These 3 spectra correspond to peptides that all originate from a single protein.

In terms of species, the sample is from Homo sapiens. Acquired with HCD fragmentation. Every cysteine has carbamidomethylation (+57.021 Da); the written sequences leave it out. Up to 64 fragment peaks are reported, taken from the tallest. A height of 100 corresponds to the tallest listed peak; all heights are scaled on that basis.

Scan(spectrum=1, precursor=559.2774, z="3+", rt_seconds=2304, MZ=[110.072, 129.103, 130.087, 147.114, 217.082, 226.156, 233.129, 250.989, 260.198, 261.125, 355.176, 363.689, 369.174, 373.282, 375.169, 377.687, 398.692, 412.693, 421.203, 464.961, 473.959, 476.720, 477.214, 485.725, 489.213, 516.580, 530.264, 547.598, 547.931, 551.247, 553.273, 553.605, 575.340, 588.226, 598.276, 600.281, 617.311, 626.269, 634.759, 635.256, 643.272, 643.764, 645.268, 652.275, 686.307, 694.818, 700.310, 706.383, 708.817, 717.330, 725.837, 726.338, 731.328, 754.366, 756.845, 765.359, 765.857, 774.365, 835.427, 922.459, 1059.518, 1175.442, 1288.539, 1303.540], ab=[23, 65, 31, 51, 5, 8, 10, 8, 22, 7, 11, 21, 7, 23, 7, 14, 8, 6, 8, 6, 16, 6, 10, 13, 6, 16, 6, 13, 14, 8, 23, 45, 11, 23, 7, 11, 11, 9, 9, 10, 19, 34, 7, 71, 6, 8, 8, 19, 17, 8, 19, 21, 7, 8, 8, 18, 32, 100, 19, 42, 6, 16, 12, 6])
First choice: KPYNNHSEMSDLLK - very high
Interpreted peaks:
y1: 147.114
y2: 260.198
y3: 373.282
y5: 575.340
y6: 706.383
y7: 835.427
y8: 922.459
y9: 1059.518
y9++: 530.264
y12++: 725.837
y13++: 774.365
y13+++: 516.580
b2: 226.156
b5: 617.311
b6: 754.366
b6++: 377.687
b7++: 421.203
b8++: 485.725
b9++: 551.247
b11: 1303.540
b11++: 652.275
b12++: 708.817
b13++: 765.359
y1-H2O: 129.103
y1-NH3: 130.087
y12-NH3++: 717.330
y13-NH3++: 765.857
b5-NH3: 600.281
b6-NH3++: 369.174
b7-NH3++: 412.693
b8-H2O++: 476.720
b8-NH3++: 477.214
b11-H2O++: 643.272
b11-NH3++: 643.764
b12-NH3++: 700.310
b13-NH3++: 756.845
parent-H2O+++: 553.273
parent-NH3+++: 553.605
internal SE: 217.082
internal PY-CO: 233.129
internal PY: 261.125
internal PYN: 375.169
internal PYNN: 489.213
internal PYNNH: 626.269
H immonium: 110.072
y12++ isotope: 726.338

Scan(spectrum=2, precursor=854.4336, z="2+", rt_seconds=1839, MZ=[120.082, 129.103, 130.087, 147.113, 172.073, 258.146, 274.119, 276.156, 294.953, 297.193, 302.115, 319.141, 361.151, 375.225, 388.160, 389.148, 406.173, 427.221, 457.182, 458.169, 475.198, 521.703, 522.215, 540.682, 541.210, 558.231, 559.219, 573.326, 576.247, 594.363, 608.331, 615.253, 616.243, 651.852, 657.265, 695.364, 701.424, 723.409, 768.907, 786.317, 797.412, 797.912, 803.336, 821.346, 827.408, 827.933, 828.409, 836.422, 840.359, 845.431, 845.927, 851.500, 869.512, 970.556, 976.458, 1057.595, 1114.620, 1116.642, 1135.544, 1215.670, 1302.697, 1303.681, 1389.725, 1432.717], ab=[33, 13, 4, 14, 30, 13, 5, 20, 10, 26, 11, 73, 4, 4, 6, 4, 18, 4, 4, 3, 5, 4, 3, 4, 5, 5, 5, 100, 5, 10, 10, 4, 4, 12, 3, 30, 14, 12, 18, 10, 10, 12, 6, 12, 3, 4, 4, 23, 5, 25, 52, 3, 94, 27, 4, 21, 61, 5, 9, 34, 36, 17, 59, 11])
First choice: NGFSSTGSTPAKPTVEK - very high
Interpreted peaks:
y1: 147.113
y2: 276.156
y3: 375.225
y5: 573.326
y6: 701.424
y8: 869.512
y9: 970.556
y10: 1057.595
y11: 1114.620
y12: 1215.670
y12++: 608.331
y13: 1302.697
y13++: 651.852
y14: 1389.725
y14++: 695.364
y15++: 768.907
y16++: 797.412
b2: 172.073
b3: 319.141
b4: 406.173
b12: 1135.544
b15: 1432.717
y1-H2O: 129.103
y1-NH3: 130.087
y2-H2O: 258.146
y8-H2O: 851.500
b3-NH3: 302.115
b4-H2O: 388.160
b4-NH3: 389.148
b5-H2O: 475.198
b6-H2O: 576.247
b9-H2O: 821.346
parent-H2O++: 845.431
parent-NH3++: 845.927
internal PAK: 297.193
internal PTVE: 427.221
internal PAKPTV: 594.363
F immonium: 120.082
y16++ isotope: 797.912

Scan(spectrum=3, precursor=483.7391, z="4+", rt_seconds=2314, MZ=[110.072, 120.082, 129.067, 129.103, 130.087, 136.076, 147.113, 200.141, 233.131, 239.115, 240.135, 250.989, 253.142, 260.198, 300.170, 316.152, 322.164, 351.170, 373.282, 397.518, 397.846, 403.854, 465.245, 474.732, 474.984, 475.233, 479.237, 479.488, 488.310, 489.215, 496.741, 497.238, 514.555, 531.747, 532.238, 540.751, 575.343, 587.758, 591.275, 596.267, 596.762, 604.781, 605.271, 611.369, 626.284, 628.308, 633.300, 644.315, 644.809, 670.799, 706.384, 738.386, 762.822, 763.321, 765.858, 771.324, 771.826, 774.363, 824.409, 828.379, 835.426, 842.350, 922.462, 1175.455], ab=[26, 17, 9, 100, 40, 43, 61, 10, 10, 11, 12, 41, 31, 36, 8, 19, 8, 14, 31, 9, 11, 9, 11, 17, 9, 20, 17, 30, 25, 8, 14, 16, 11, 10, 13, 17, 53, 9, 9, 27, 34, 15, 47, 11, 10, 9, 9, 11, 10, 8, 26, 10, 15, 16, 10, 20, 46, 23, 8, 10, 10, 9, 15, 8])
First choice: QQKPYNNHSEMSDLLK - very high
Interpreted peaks:
y1: 147.113
y2: 260.198
y3: 373.282
y4: 488.310
y5: 575.343
y6: 706.384
y7: 835.426
y8: 922.462
y13++: 774.363
y1-H2O: 129.103
y1-NH3: 130.087
y13-NH3++: 765.858
b2-H2O: 239.115
b4-NH3: 465.245
b4-NH3++: 233.131
b5-NH3: 628.308
b8-H2O++: 496.741
b8-NH3++: 497.238
b9-NH3++: 540.751
b10-H2O++: 604.781
b10-NH3++: 605.271
b13-H2O++: 771.324
b13-NH3++: 771.826
parent-H2O++++: 479.237
parent-NH3++++: 479.488
internal SDL: 316.152
internal PYNN: 489.215
H immonium: 110.072
Y immonium: 136.076

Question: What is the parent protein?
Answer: m7GpppN-mRNA hydrolase (DCP2, Q8IU60).

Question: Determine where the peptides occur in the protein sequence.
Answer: NGFSSTGSTPAKPTVEK (251-267), QQKPYNNHSEMSDLLK (297-312), KPYNNHSEMSDLLK (299-312).

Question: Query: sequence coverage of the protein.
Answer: 33 of 420 residues; coverage 8%.